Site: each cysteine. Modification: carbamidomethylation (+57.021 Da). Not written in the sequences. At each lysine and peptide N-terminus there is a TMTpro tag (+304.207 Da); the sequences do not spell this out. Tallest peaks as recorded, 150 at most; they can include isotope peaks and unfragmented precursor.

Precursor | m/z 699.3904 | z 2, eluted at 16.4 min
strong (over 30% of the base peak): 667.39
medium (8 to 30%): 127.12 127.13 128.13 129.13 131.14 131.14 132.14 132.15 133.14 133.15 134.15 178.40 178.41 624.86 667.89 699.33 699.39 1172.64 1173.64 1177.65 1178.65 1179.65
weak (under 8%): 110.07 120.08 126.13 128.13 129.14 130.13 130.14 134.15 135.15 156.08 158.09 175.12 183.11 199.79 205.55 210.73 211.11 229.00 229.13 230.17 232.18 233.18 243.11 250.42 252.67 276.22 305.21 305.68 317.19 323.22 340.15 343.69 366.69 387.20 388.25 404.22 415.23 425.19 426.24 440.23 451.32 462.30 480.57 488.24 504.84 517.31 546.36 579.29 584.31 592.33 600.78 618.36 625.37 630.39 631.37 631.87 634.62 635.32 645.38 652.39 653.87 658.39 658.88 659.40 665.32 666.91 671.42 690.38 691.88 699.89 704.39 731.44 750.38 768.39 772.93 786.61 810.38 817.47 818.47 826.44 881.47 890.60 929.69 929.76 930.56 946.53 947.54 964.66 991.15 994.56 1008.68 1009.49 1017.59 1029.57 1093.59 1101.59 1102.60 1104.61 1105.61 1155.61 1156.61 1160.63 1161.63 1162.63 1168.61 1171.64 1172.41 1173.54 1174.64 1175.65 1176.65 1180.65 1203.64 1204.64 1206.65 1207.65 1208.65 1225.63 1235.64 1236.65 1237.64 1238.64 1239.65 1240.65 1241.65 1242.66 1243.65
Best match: M[+15.9949]QSTLISAAR (confidence 0.90)
Modified residues: oxidation on M1 | Chemical formula: C52[13C]7H105N15[15N]2O19S | Explained intensity: 60% | Source protein: DNA mismatch repair protein Msh2 (MSH2, P43246)
Explained peaks: 667.39 = precursor-CH4SO^2+, 699.39 = precursor^2+, 667.89 = precursor-CH4SO^2+ M+1, 132.15 = reporter, 133.15 = reporter, 132.14 = reporter, 131.14 = reporter, 128.13 = reporter, 134.15 = reporter, 127.13 = reporter, 131.14 = reporter, 133.14 = reporter, 129.13 = reporter, 127.12 = reporter, 129.14 = reporter, 128.13 = reporter, 130.14 = reporter, 126.13 = reporter, 699.89 = precursor^2+ M+1, 130.13 = reporter, 135.15 = reporter, 134.15 = reporter, 175.12 = y1, 946.53 = y9, 305.21 = tag ion, 930.56 = b6-CH4SO, 731.44 = y7, 818.47 = y8, 881.47 = b5, 817.47 = b5-CH4SO, 229.13 = y2-NH3, 387.20 = y4-NH3, 768.39 = b4, 704.39 = b4-CH4SO, 994.56 = b6, 517.31 = y5, 1017.59 = b7-CH4SO, 690.38 = precursor-H2O^2+, 158.09 = y1-NH3, 317.19 = y3, 750.38 = b4-H2O, 404.22 = y4, 947.54 = y9 M+1, 630.39 = y6

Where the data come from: Species sampled: Homo sapiens. Recorded for this sample: strain: HCT116; material: cell lysate; extract: soluble fraction after 48-58 °C heat gradient; multiplexed treatments: water control, O-acetyl-ADP-ribose, ADP-ribose, nicotinamide, NAD, AMP (1 mM each). The protease used was trypsin. The spectra come from Orbitrap Fusion Lumos, and fragmentation was by HCD.